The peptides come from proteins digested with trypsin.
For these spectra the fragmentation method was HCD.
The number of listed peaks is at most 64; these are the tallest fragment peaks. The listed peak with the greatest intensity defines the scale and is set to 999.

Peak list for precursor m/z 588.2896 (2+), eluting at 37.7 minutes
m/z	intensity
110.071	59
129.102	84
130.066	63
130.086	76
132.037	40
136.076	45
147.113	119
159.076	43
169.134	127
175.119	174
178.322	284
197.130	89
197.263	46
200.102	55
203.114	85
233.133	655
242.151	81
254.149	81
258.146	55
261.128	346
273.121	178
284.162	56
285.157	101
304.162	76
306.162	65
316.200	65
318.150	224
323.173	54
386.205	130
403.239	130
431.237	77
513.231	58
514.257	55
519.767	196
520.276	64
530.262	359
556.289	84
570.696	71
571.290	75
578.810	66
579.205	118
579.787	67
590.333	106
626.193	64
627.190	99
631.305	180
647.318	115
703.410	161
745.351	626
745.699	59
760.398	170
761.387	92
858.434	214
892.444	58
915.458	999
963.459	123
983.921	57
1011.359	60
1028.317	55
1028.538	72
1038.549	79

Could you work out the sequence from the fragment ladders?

The 2+ precursor at m/z 588.2896 corresponds to a neutral mass of 1174.565 Da.

The y-ion series, read from the C-terminus, with a start of 19.018 (water plus a proton):
y1 175.119: +156.101 = R
y2 304.162: +129.043 = E
y4 530.262: +226.100 = possibly E + P (order not shown)
y5 631.305: +101.043 = T
y6 745.351: +114.046 = N
y7 858.434: +113.083 = L/I
y8 915.458: +57.024 = G
y9 1028.538: +113.080 = L/I
What remains between the final y ion and the whole peptide (MH+)? 147.03 = M(+15.99)

Reading from the N-terminal end, the b series starts at a proton (1.007):
b2 261.128: +260.121 = possibly L/I + M(+15.99), or P + Y (order not shown)
b3 318.150: +57.022 = G
b4 431.237: +113.087 = L/I

Putting the steps together: M[+15.9949]LGLNT[226.100 Da]ER. This is not a full sequence. L stands for leucine or isoleucine, which have the same mass.

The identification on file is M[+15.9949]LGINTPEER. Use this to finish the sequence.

226.100 = PE (calculated 226.095)
The whole peptide comes to 1174.565 Da, against 1174.565 measured.

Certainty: firm, 99%
Assigned peaks:
  175.119 y1
  197.130 b2-CH4SO
  233.133 a2
  254.149 b3-CH4SO
  261.128 b2
  285.157 int. GIN
  304.162 y2
  318.150 b3
  386.205 int. GINT
  403.239 a4
  431.237 b4
  513.231 y4-NH3
  530.262 y4
  579.787 p-NH3++
  631.305 y5
  745.351 y6
  858.434 y7
  915.458 y8
  1028.538 y9